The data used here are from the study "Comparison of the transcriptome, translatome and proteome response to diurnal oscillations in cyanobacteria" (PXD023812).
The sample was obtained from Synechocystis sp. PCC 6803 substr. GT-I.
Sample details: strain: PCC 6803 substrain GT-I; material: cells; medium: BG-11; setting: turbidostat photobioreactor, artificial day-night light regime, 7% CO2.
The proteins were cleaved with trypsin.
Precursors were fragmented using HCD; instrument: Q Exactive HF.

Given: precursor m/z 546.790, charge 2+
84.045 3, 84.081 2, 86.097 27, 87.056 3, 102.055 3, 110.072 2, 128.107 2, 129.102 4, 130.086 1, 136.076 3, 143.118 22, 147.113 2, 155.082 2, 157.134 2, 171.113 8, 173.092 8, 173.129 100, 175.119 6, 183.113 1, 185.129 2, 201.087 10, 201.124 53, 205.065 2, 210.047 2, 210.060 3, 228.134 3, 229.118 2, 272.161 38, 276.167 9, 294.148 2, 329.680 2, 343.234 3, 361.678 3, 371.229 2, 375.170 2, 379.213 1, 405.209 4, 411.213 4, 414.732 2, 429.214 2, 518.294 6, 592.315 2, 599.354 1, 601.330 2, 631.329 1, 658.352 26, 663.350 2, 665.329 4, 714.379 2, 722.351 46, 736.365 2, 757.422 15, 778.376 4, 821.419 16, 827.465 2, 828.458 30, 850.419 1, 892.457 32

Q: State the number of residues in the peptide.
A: Its length is 10 residues.

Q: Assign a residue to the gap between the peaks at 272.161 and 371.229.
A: Spacing 99.068 -> valine (V), residue mass 99.068.

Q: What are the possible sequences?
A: {"SIAVGM[Oxidation]IETR": 0.99}

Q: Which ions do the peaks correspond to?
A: 84.045 imm. E-H2O; 86.097 imm. L/I; 102.055 imm. E; 143.118 AV-CO internal; 157.134 IA-CO internal; 171.113 AV internal; 173.129 a2; 175.119 y1; 183.113 b2-H2O; 185.129 IA internal; 201.124 b2; 205.065 GM[Oxidation] internal; 228.134 AVG internal; 272.161 b3; 276.167 y2; 329.680 y6-CH4SO++; 343.234 a4; 361.678 y6++; 371.229 b4; 375.170 AVGM[Oxidation] internal; 379.213 y7-CH4SO++; 405.209 y3; 411.213 y7++; 518.294 y4; 601.330 y5-CH4SO; 658.352 y6-CH4SO; 665.329 y5; 722.351 y6; 757.422 y7-CH4SO; 821.419 y7; 828.458 y8-CH4SO; 892.457 y8

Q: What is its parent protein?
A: Carboxysome shell protein CcmK2 (ccmK2, P72761), residues 2 to 11.

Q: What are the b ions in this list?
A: b2, b3 and b4.